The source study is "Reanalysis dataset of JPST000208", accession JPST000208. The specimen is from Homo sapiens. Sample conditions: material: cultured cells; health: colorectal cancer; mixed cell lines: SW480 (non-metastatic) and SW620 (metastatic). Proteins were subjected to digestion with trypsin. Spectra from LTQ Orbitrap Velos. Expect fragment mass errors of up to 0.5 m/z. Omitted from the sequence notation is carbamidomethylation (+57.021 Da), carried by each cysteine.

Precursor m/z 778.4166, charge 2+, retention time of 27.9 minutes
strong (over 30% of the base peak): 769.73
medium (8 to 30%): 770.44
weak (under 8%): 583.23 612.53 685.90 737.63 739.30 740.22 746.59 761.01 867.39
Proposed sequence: QGFPMKQGVLTHGR (90%)
Mods: none; Formula: C68H110N22O18S; Share of listed intensity explained: 74%; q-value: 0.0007; Protein: Small ribosomal subunit protein eS6 (RPS6, P62753); Taxon: Homo sapiens; Order taken from the database: Q1-K6, Q7-R14
Explained peaks:
precursor-H2O(2+): 769.73
y(8): 867.39